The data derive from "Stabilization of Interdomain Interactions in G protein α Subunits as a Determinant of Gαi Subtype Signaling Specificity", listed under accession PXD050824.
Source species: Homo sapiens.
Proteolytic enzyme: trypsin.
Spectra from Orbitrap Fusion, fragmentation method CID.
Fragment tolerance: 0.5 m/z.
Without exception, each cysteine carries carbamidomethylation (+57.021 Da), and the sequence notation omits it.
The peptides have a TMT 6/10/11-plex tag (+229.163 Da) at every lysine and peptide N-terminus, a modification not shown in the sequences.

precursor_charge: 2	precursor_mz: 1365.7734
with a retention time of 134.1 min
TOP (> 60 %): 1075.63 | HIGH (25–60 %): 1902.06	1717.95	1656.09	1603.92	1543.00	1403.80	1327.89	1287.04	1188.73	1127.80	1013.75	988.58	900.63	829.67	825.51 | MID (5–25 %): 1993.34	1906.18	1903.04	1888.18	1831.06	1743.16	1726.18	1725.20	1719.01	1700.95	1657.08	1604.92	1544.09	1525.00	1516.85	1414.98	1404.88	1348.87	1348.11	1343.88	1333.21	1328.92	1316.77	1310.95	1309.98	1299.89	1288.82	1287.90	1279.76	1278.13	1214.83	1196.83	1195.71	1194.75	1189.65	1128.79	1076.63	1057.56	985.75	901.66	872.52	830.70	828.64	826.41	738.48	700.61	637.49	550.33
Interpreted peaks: y3 +SSK (550.33), y4 +S (637.49), y5 +T (738.48), y6 +S (825.51), y7 +Y (988.58), y8 +S (1075.63), y9 +L (1188.73), y10 +Q (1316.77), y11 +S (1403.80), y12 +L (1516.85), y13 +S (1603.92), y14 +N (1717.95), y15 +L (1831.06), y16 +A (1902.06), y18²⁺ +KE (1194.75), b2 +LK (700.61), b3 +E (829.67), b4 +A (900.63), b5 +L (1013.75), b6 +N (1127.80), b7 +S (1214.83), b8 +L (1327.89), b9 +S (1414.98), b10 +Q (1543.00), b11 +L (1656.09), b11²⁺ (828.64), b12 +S (1743.16), b13 +Y (1906.18), b14 +S (1993.34), y8-H2O (1057.56), y14-NH3 (1700.95), b7-H2O (1196.83), b8-H2O (1309.98), b10-H2O (1525.00), b12-H2O (1725.20), b13-H2O (1888.18), a5 (985.75), a8 (1299.89), y6+i (826.41), b3+i (830.70), b4+i (901.66), y8+i (1076.63), b6+i (1128.79), y9+i (1189.65), b8+i (1328.92), y11+i (1404.88), b10+i (1544.09), y13+i (1604.92), b11+i (1657.08), y14+i (1719.01), y16+i (1903.04)
Proposed peptide: LKEALNSLSQLSYSTSSSK 0.99
Theoretical neutral mass: 2729.5420 Da | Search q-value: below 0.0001 | Species: Homo sapiens | Neutral mass: 2729.532 Da | Order taken from the database: S17-K19